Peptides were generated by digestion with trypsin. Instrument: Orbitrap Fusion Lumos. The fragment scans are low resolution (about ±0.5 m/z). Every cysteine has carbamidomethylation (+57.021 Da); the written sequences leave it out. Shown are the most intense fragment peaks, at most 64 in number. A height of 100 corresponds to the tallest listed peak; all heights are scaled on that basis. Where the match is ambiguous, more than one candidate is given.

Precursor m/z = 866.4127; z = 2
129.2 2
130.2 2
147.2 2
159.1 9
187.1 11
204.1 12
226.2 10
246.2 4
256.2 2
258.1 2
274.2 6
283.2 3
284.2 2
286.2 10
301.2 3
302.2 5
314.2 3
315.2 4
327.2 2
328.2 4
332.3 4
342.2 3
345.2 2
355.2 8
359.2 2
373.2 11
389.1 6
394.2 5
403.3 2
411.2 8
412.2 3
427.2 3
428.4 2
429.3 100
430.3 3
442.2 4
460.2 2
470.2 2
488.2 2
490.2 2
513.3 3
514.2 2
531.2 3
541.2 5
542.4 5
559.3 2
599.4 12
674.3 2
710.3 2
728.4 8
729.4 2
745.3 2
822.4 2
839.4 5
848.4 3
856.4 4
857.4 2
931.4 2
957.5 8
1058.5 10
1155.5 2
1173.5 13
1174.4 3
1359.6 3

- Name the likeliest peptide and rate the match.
  1. ADVSWDTTQEGLPQGK	very strong

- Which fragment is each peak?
  y1-NH3	130.2
y1	147.2
b2	187.1
y2	204.1
a3	258.1
b3	286.2
y3-H2O	314.2
y3-NH3	315.2
y3	332.3
a4	345.2
b4-H2O	355.2
b4	373.2
y4-H2O	411.2
y4	429.3
y4+i	430.3
a5	531.2
b5-H2O	541.2
y5	542.4
b5	559.3
y6	599.4
b6	674.3
y7	728.4
y7+i	729.4
y8-NH3	839.4
a8	848.4
y8	856.4
y9	957.5
y10	1058.5
y11-H2O	1155.5
y11 or b11-NH3	1173.5
y12	1359.6